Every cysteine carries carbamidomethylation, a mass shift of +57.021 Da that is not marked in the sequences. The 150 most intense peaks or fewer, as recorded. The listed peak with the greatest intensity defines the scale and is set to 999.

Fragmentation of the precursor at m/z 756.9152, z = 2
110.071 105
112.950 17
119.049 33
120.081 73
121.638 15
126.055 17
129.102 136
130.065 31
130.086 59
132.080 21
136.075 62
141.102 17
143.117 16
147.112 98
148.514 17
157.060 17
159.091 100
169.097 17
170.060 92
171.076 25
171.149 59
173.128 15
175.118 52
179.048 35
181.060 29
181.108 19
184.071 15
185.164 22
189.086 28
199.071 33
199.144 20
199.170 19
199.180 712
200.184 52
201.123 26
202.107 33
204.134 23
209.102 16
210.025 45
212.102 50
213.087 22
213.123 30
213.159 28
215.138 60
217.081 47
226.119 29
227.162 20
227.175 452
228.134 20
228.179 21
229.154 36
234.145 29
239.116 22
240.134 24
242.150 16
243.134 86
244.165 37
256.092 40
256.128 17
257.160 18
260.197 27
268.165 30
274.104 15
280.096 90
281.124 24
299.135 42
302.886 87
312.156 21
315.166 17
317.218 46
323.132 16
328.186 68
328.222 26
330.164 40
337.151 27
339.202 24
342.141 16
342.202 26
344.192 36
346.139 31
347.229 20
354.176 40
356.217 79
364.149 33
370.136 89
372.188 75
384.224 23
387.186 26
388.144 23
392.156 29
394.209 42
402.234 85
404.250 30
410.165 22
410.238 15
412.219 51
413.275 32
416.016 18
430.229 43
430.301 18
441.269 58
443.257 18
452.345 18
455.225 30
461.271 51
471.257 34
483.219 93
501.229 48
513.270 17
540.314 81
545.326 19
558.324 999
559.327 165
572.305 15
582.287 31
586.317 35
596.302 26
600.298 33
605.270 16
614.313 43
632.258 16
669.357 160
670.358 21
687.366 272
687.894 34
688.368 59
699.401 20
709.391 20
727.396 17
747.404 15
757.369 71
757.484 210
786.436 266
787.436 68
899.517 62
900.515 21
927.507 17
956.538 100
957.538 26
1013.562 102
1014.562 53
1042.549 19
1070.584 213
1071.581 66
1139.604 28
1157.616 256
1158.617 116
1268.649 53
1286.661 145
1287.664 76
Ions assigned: 147.112 y1 +K, 260.197 y2 +L, 347.229 y3 +S, 404.250 y4 +G, 461.271 y5 +G, 558.324 y6 +P, 687.366 y7 +Q[Deamidated], 786.436 y8 +V, 899.517 y9 +L, 956.538 y10 +G, 1013.562 y11 +G, 1070.584 y12 +G, 1157.616 y13 +S, 1286.661 y14 +E, 227.175 b2 +LL, 356.217 b3 +E, 614.313 b7, 727.396 b8 +L, 129.102 y1-H2O, 130.086 y1-NH3, 540.314 y6-H2O, 669.357 y7-H2O, 1139.604 y13-H2O, 1268.649 y14-H2O, 596.302 b7-H2O, 709.391 b8-H2O, 199.180 a2, 328.222 a3, 586.317 a7, 699.401 a8, 173.128 SL-CO internal, 185.164 LV-CO internal, 189.086 ES-CO internal, 199.071 ES-H2O internal, 201.123 SL internal, 212.102 PGG internal, 213.159 LV internal, 215.138 LE-CO internal, 217.081 ES internal, 228.134 GGL internal, 243.134 LE internal, 256.092 ESG-H2O internal, 274.104 ESG internal, 299.135 PGGS internal, 312.156 LES-H2O internal, 315.166 GGSL internal, 330.164 LES internal, 342.202 LVQ[Deamidated] internal, 387.186 LESG internal, 412.219 PGGSL internal, 200.184 a2 13C, 228.179 b2 13C, 559.327 y6 13C, 670.358 y7-H2O 13C, 688.368 y7 13C, 787.436 y8 13C, 900.515 y9 13C, 957.538 y10 13C, 1014.562 y11 13C, 1071.581 y12 13C, 1158.617 y13 13C, 1287.664 y14 13C
Candidates:
1. LLESGGGLVQ[Deamidated]PGGSLK (firm, 99%)
Formula: C66H113N17O23; Calculated mass: 1511.8195 Da; Precursor error: -2.4 ppm; Explained intensity: 65%; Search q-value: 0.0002; Observed mass: 1511.816 Da; Order not shown by the fragments: none

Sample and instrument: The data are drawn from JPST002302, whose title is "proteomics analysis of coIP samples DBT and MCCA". Sample species: Mus musculus. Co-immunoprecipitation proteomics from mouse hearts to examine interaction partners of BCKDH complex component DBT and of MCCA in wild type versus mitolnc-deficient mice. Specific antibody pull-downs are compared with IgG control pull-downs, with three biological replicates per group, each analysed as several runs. Heart lysates in RIPA buffer immunoprecipitated with anti-DBT, anti-MCCA or IgG on protein G beads; tryptic peptides analysed label-free by nanoLC C18 on Q Exactive HF, positive ESI, data-dependent acquisition. Sample details: genotype: wild type; treatment: IgG control pull-down. Peptides were generated by digestion with trypsin. Dissociation method: HCD.